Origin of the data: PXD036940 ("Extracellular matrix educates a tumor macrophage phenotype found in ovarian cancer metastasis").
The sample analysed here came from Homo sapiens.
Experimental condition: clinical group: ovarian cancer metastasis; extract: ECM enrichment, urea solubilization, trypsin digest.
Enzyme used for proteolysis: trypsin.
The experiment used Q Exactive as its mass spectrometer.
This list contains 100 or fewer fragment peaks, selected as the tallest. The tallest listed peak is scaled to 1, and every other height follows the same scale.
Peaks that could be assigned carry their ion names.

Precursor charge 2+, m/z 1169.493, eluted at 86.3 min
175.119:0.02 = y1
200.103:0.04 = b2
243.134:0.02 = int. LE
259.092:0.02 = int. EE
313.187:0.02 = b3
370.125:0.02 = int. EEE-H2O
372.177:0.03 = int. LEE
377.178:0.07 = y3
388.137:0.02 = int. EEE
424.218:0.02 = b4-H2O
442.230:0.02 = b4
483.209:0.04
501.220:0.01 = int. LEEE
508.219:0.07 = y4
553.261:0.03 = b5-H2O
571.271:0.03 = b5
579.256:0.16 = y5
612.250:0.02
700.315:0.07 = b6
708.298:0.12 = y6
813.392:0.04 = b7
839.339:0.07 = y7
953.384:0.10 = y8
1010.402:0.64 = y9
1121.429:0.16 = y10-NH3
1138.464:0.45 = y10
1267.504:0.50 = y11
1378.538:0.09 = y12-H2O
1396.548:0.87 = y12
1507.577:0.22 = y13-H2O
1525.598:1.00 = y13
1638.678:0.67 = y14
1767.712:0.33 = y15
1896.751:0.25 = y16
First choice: AQLEEELEEEQGNMEAMSDR
Conf.: 0.99
Formula: C92H148N26O41S2
Calculated mass: 2336.9737 Da
Share of listed intensity explained: 99%
Cleavages seen: 17 of 19
Organism: Homo sapiens
Termini: one end was not made by the enzyme